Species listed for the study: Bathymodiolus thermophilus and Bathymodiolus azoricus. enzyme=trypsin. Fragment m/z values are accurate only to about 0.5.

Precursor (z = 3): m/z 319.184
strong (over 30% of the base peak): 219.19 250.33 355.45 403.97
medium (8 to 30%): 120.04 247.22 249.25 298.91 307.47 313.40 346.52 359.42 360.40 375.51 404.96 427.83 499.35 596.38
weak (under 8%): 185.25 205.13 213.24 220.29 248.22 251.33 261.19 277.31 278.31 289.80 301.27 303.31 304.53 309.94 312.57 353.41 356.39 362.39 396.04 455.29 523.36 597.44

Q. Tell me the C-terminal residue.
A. Lysine, written K.

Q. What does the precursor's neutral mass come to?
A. In daltons, 954.530, from (m/z − 1.00728) × 3.

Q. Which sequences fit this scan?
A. FVIPTNHK [very likely, 90%]

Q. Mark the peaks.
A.
499.35,y4
250.33,y4++
596.38,y5
298.91,y5++
355.45,y6++
247.22,b2
219.19,a2
313.40,precursor-H2O+++
120.04,F immonium
597.44,y5 isotope

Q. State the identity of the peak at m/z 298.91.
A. The peak at m/z 298.91 is y5++: the last 5 residues (PTNHK), charge 2+.

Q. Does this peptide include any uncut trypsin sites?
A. None were missed.